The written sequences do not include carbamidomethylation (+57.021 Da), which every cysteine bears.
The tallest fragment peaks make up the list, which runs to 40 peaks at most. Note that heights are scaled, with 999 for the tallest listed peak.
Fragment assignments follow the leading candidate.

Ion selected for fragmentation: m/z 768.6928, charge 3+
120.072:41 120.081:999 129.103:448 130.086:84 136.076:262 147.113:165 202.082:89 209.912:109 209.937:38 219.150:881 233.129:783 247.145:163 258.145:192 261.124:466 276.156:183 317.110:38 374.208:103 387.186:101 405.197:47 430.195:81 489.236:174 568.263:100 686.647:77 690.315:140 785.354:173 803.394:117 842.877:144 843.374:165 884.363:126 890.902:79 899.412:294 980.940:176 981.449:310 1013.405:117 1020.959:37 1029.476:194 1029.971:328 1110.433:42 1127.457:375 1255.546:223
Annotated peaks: 147.113 (y1) | 276.156 (y2) | 405.197 (y3) | 568.263 (y4) | 884.363 (y7) | 1013.405 (y8) | 1127.457 (y9) | 1255.546 (y10) | 785.354 (y13²⁺) | 842.877 (y14²⁺) | 899.412 (y15²⁺) | 980.940 (y16²⁺) | 1029.476 (y17²⁺) | 686.647 (y17³⁺) | 247.145 (b2) | 129.103 (y1-H2O) | 130.086 (y1-NH3) | 258.145 (y2-H2O) | 387.186 (y3-H2O) | 1110.433 (y9-NH3) | 890.902 (y15-NH3²⁺) | 1020.959 (y17-NH3²⁺) | 219.150 (a2) | 202.082 (internal SN) | 233.129 (internal PY-CO) | 261.124 (internal PY) | 317.110 (internal DSN) | 374.208 (internal PYL) | 430.195 (internal LDSN) | 489.236 (internal PYLD) | 690.315 (internal PYLDSN) | 120.081 (imm(F)) | 136.076 (imm(Y)) | 843.374 (y14²⁺ 13C) | 981.449 (y16²⁺ 13C) | 1029.971 (y17²⁺ 13C)
Interpretation: FVPYLDSNIKNEDSNYEEK 0.99
Modifications: none | Molecular formula: C102H150N24O37 | Precursor mass error: -1.2 ppm | Share of listed intensity explained: 96% | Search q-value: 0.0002 | Organism: Clostridioides difficile

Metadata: The sample originates from Clostridioides difficile 630. Experimental condition: strain: 630; material: spores; extract: total spore proteins, urea 8 M. The digest was prepared with trypsin. The instrument in this experiment was Q Exactive HF; ions were fragmented by HCD.